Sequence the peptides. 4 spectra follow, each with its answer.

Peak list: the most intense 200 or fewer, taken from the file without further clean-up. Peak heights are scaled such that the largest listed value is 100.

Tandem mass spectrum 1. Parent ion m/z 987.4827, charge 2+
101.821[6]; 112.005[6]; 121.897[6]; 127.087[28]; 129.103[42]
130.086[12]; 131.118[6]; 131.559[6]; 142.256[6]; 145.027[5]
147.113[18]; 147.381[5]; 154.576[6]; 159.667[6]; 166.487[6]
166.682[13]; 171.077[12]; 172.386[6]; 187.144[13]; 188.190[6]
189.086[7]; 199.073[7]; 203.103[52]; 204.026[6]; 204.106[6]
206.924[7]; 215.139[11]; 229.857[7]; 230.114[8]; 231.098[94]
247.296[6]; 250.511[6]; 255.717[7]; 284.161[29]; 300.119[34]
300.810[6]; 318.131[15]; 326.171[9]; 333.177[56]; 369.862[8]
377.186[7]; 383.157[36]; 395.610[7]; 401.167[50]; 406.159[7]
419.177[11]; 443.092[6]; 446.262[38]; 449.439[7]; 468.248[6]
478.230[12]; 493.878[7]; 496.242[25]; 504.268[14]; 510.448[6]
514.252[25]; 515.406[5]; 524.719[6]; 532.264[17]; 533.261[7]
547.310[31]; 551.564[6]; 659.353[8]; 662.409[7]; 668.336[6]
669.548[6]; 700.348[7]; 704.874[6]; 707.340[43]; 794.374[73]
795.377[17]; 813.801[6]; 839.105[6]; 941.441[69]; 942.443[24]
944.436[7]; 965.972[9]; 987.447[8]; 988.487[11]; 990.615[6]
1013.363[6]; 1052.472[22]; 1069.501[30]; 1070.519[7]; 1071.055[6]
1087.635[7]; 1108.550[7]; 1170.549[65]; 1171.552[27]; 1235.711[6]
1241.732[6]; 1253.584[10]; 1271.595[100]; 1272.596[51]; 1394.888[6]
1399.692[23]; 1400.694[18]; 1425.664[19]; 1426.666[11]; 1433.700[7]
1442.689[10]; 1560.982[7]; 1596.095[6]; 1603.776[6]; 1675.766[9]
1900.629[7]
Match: TESTLK[+43.0058]TTQFSC[+57.0215]TLGEK (confidence 99%)
Peak identities:
- 129.103: y(1)-H2O
- 130.086: y(1)-NH3
- 147.113: y(1)
- 171.077: int. ST-H2O
- 187.144: int. TL-CO
- 189.086: int. ST
- 203.103: a(2)
- 204.106: a(2) isotope
- 215.139: int. TL
- 230.114: int. TQ
- 231.098: b(2)
- 300.119: b(3)-H2O
- 318.131: b(3)
- 333.177: y(3)
- 377.186: int. TQF
- 401.167: b(4)-H2O
- 419.177: b(4)
- 446.262: y(4)
- 478.230: int. TTQF
- 504.268: a(5)
- 514.252: b(5)-H2O
- 532.264: b(5)
- 547.310: y(5)
- 707.340: y(6)
- 794.374: y(7)
- 795.377: y(7) isotope
- 941.441: y(8)
- 942.443: y(8) isotope
- 1052.472: y(9)-NH3
- 1069.501: y(9)
- 1170.549: y(10)
- 1171.552: y(10) isotope
- 1253.584: y(11)-H2O
- 1271.595: y(11)
- 1272.596: y(11) isotope
- 1425.664: y(12)-NH3
- 1426.666: y(12)-NH3 isotope
- 1442.689: y(12)

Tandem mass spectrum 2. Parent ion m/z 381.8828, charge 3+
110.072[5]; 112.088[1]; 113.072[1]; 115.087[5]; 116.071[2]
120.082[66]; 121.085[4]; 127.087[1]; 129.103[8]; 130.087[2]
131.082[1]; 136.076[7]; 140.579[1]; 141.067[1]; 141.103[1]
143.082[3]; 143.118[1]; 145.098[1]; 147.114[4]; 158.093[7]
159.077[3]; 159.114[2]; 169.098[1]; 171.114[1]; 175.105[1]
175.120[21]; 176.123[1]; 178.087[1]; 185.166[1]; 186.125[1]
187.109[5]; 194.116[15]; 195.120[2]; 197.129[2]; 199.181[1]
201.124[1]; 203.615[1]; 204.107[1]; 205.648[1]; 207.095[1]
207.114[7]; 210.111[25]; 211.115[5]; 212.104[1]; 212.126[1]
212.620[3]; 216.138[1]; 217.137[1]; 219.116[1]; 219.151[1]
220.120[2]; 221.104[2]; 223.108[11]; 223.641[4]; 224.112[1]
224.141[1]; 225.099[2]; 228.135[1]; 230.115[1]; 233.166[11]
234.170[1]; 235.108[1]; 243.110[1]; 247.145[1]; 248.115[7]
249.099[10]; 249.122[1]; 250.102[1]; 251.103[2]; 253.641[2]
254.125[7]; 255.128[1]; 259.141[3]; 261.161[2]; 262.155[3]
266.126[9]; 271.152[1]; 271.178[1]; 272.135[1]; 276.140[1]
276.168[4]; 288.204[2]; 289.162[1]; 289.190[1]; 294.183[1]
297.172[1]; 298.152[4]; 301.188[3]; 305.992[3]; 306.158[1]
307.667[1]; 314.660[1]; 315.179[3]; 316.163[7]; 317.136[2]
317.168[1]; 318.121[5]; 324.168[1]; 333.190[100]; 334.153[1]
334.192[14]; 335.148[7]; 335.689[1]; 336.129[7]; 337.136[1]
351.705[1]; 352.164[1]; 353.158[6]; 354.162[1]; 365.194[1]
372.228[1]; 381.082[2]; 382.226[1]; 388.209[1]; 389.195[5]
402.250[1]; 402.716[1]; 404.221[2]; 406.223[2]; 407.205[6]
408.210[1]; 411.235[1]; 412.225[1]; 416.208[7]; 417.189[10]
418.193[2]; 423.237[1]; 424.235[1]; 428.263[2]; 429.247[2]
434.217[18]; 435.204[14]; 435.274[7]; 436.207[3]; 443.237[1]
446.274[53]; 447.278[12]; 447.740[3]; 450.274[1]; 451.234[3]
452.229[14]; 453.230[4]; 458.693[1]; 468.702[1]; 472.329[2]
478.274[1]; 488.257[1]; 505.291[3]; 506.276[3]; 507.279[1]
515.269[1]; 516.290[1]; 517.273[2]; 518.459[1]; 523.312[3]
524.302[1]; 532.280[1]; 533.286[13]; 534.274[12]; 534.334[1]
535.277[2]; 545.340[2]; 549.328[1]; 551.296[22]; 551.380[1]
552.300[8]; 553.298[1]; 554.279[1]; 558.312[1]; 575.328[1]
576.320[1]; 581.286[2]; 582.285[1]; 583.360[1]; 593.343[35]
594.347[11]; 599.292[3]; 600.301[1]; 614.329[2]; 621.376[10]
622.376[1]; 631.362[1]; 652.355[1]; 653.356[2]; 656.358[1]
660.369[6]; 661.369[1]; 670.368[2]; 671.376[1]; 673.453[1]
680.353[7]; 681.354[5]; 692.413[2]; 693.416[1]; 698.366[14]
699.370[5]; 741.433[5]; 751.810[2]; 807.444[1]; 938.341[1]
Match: QHSVVFIGTR (confidence 99%)
Peak identities:
- 110.072: imm(H)
- 112.088: imm(R-NH3)
- 120.082: imm(F)
- 121.085: imm(F) isotope
- 131.082: int. GT-CO
- 141.067: int. GT-H2O
- 143.118: int. IG-CO
- 158.093: y(1)-NH3
- 159.077: int. GT
- 159.114: int. SV-CO
- 169.098: int. SV-H2O
- 171.114: int. IG
- 175.120: y(1)
- 176.123: y(1) isotope
- 187.109: int. SV
- 219.151: int. VF-CO
- 223.641: y(4)++
- 224.141: y(4)++ isotope
- 225.099: int. HS
- 233.166: int. FI-CO
- 234.170: int. FI-CO isotope
- 247.145: int. VF
- 248.115: b(2)-H2O
- 249.099: b(2)-NH3
- 250.102: b(2)-NH3 isotope
- 259.141: y(2)-NH3
- 261.161: int. FI
- 266.126: b(2)
- 276.168: y(2)
- 297.172: y(5)++
- 306.158: int. HSV-H2O
- 315.179: y(3)-H2O
- 316.163: y(3)-NH3
- 317.168: y(3)-NH3 isotope
- 324.168: int. HSV
- 333.190: y(3)
- 334.192: y(3) isotope
- 335.148: b(3)-H2O
- 336.129: b(3)-NH3
- 337.136: b(3)-NH3 isotope
- 353.158: b(3)
- 354.162: b(3) isotope
- 423.237: int. HSVV
- 424.235: a(4)
- 428.263: y(4)-H2O
- 429.247: y(4)-NH3
- 434.217: b(4)-H2O
- 435.204: b(4)-NH3
- 436.207: b(4)-NH3 isotope
- 446.274: y(4)
- 447.278: y(4) isotope
- 452.229: b(4)
- 453.230: b(4) isotope
- 533.286: b(5)-H2O
- 534.274: b(5)-NH3
- 535.277: b(5)-NH3 isotope
- 551.296: b(5)
- 552.300: b(5) isotope
- 575.328: y(5)-H2O
- 576.320: y(5)-NH3
- 593.343: y(5)
- 594.347: y(5) isotope
- 670.368: a(6)
- 671.376: a(6) isotope
- 680.353: b(6)-H2O
- 681.354: b(6)-H2O isotope
- 692.413: y(6)
- 693.416: y(6) isotope
- 698.366: b(6)
- 699.370: b(6) isotope

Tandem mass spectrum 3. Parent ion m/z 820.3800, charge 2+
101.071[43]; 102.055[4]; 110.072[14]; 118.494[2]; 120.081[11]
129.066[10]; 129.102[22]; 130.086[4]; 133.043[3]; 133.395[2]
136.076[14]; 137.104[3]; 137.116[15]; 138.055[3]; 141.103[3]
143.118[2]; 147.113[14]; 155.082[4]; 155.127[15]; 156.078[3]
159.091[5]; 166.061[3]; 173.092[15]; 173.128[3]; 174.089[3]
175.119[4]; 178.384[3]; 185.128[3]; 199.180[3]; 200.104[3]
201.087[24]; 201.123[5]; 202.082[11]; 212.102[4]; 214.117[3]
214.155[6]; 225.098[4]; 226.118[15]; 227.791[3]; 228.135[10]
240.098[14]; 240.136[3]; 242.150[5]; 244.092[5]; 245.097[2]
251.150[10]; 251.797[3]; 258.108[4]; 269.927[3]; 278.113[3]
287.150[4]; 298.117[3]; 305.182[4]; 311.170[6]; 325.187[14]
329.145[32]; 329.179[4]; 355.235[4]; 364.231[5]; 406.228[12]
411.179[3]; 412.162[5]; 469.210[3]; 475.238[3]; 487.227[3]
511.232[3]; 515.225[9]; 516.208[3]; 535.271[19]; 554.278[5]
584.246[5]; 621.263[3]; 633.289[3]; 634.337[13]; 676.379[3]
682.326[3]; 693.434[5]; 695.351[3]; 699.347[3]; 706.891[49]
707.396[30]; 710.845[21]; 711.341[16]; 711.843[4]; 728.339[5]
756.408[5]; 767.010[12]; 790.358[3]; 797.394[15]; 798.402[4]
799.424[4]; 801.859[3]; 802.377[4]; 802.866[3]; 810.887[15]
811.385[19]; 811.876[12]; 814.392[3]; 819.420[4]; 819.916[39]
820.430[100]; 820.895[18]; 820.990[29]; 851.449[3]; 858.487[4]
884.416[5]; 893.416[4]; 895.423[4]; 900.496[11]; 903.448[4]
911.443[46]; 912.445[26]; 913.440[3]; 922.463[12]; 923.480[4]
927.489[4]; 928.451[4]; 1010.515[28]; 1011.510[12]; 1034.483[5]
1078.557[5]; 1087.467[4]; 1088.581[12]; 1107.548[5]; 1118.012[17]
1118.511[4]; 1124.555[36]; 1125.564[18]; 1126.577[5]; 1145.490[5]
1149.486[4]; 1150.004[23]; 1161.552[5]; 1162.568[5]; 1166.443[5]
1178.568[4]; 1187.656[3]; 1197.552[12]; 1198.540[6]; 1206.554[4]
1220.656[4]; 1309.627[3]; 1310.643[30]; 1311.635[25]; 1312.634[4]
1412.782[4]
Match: AEQWNVNYVETSAK with an M+1 precursor (confidence 90%)
Peak identities:
- 101.071: imm(Q)
- 102.055: imm(E)
- 129.102: y(1)-H2O
- 130.086: y(1)-NH3
- 136.076: imm(Y)
- 147.113: y(1)
- 159.091: imm(W)
- 173.092: a(2)
- 201.087: b(2)
- 201.123: y(2)-NH3
- 214.117: int. NV
- 240.098: int. EQ-H2O
- 258.108: int. EQ
- 278.113: int. NY
- 305.182: y(3)
- 329.145: b(3)
- 406.228: y(4)
- 487.227: a(4)
- 515.225: b(4)
- 535.271: y(5)
- 634.337: y(6)
- 710.845: y(12)-H2O++
- 711.341: y(12)-H2O++ isotope
- 711.843: y(12)-H2O++ 2nd isotope
- 728.339: b(6)
- 797.394: y(7)
- 798.402: y(7) isotope
- 810.887: p-H2O++
- 811.385: p-NH3++
- 911.443: y(8)
- 912.445: y(8) isotope
- 1010.515: y(9)
- 1011.510: y(9) isotope
- 1087.467: b(9)-NH3
- 1124.555: y(10)
- 1125.564: y(10) isotope
- 1126.577: y(10) 2nd isotope
- 1310.643: y(11)

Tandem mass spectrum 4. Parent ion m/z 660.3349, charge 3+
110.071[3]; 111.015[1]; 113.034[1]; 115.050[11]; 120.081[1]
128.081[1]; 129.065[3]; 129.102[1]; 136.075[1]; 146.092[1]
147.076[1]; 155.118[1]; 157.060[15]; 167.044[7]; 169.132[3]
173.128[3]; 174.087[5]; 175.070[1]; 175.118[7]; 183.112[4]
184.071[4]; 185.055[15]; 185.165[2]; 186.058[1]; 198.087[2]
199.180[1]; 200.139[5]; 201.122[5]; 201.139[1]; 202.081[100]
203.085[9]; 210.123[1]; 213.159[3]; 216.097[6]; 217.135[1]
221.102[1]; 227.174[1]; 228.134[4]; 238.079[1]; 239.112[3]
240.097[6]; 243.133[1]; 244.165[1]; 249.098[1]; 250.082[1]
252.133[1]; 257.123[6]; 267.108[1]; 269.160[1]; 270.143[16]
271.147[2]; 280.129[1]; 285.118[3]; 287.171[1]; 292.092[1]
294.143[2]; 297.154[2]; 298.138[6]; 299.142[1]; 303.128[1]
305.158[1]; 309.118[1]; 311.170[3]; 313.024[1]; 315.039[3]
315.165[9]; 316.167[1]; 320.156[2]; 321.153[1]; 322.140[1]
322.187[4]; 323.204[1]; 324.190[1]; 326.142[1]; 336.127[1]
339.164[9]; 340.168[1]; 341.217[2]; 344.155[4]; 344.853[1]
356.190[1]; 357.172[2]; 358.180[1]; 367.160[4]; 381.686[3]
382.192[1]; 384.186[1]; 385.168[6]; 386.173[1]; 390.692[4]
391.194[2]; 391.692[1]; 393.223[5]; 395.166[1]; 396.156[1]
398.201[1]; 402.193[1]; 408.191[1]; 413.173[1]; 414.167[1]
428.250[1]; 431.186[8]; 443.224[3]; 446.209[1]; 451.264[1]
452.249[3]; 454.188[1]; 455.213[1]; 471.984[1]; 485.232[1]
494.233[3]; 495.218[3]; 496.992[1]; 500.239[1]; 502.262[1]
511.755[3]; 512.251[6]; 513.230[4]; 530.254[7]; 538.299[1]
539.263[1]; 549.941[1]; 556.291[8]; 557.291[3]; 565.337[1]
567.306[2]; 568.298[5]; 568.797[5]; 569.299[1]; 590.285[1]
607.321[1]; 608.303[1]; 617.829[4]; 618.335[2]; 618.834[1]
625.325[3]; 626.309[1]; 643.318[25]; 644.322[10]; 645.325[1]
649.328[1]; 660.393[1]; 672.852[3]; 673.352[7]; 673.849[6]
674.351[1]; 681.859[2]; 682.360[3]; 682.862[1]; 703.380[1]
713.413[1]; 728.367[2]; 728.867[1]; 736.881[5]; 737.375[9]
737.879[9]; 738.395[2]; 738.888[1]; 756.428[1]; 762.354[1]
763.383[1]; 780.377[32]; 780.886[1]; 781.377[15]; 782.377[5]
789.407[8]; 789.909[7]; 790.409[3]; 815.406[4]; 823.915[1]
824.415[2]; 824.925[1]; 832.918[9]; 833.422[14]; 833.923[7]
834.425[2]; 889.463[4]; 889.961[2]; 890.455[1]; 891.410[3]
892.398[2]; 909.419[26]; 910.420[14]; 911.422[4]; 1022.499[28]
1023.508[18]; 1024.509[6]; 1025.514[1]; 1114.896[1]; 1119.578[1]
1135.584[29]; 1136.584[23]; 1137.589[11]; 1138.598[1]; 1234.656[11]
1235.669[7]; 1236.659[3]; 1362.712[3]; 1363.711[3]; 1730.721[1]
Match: SNISSQQVLLEHSYAFR (confidence 98%)
Peak identities:
- 110.071: imm(H)
- 120.081: imm(F)
- 136.075: imm(Y)
- 147.076: int. SS-CO
- 157.060: int. SS-H2O
- 173.128: int. IS-CO
- 174.087: a(2)
- 175.070: int. SS
- 175.118: y(1)
- 183.112: int. IS-H2O
- 184.071: b(2)-H2O
- 185.055: b(2)-NH3
- 185.165: int. VL-CO
- 186.058: b(2)-NH3 isotope
- 198.087: int. SQ-H2O
- 199.180: int. LL-CO
- 200.139: int. NI-CO
- 201.122: int. IS
- 202.081: b(2)
- 203.085: b(2) isotope
- 213.159: int. VL
- 216.097: int. SQ
- 227.174: int. LL
- 228.134: int. NI
- 239.112: int. EH-CO
- 243.133: int. LE
- 249.098: int. EH-H2O
- 257.123: int. QQ
- 267.108: int. EH
- 285.118: int. SSQ-H2O
- 287.171: a(3)
- 297.154: b(3)-H2O
- 298.138: b(3)-NH3
- 299.142: b(3)-NH3 isotope
- 303.128: int. SSQ
- 305.158: y(2)-NH3
- 315.165: b(3)
- 316.167: b(3) isotope
- 322.140: int. SYA
- 322.187: y(2)
- 326.142: int. SQQ-H2O
- 341.217: int. QVL
- 344.155: int. SQQ
- 356.190: int. QQV
- 381.686: y(6)-H2O++
- 384.186: b(4)-H2O
- 385.168: b(4)-NH3
- 386.173: b(4)-NH3 isotope
- 390.692: y(6)++
- 391.194: y(6)++ isotope
- 391.692: y(6)++ 2nd isotope
- 393.223: y(3)
- 402.193: b(4)
- 431.186: int. SSQQ
- 443.224: int. SQQV
- 446.209: y(7)-H2O++
- 455.213: y(7)++
- 511.755: y(8)++
- 539.263: y(4)-NH3
- 556.291: y(4)
- 557.291: y(4) isotope
- 568.298: y(9)++
- 568.797: y(9)++ isotope
- 569.299: y(9)++ 2nd isotope
- 617.829: y(10)++
- 618.335: y(10)++ isotope
- 618.834: y(10)++ 2nd isotope
- 643.318: y(5)
- 644.322: y(5) isotope
- 645.325: y(5) 2nd isotope
- 672.852: y(11)-H2O++
- 673.352: y(11)-NH3++
- 673.849: y(11)-NH3++ isotope
- 674.351: y(11)-NH3++ 2nd isotope
- 681.859: y(11)++
- 736.881: y(12)-H2O++
- 737.375: y(12)-NH3++
- 737.879: y(12)-NH3++ isotope
- 780.377: y(6)
- 781.377: y(6) isotope
- 782.377: y(6) 2nd isotope
- 789.407: y(13)++
- 789.909: y(13)++ isotope
- 790.409: y(13)++ 2nd isotope
- 823.915: y(14)-H2O++
- 824.415: y(14)-NH3++
- 832.918: y(14)++
- 833.422: y(14)++ isotope
- 833.923: y(14)++ 2nd isotope
- 834.425: y(14)++ 3rd isotope
- 889.463: y(15)++
- 889.961: y(15)++ isotope
- 890.455: y(15)++ 2nd isotope
- 891.410: y(7)-H2O
- 892.398: y(7)-NH3
- 909.419: y(7)
- 910.420: y(7) isotope
- 911.422: y(7) 2nd isotope
- 1022.499: y(8)
- 1023.508: y(8) isotope
- 1024.509: y(8) 2nd isotope
- 1025.514: y(8) 3rd isotope
- 1135.584: y(9)
- 1136.584: y(9) isotope
- 1137.589: y(9) 2nd isotope
- 1138.598: y(9) 3rd isotope
- 1234.656: y(10)
- 1235.669: y(10) isotope
- 1362.712: y(11)
- 1363.711: y(11) isotope

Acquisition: The biological material was derived from Homo sapiens. Protein digestion was performed with trypsin. Note that fragmentation was by HCD.